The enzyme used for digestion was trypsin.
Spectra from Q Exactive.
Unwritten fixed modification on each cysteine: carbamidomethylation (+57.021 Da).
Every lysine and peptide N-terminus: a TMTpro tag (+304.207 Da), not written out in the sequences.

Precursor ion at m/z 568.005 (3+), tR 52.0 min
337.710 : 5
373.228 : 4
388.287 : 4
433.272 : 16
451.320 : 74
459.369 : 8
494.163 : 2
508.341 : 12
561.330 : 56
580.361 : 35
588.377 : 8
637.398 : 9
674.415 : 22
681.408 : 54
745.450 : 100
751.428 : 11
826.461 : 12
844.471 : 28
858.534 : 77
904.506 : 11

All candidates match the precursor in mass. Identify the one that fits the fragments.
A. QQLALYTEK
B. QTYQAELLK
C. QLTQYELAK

A, that is, QQLALYTEK. A count of matched b and y ions gives 9 for A, 2 for B and 2 for C.

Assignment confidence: 0.99
Marked peaks:
  433.272 b(1)
  451.320 y(1)
  561.330 b(2)
  580.361 y(2)
  674.415 b(3)
  681.408 y(3)
  745.450 b(4)
  826.461 y(4)-H2O
  844.471 y(4)
  858.534 b(5)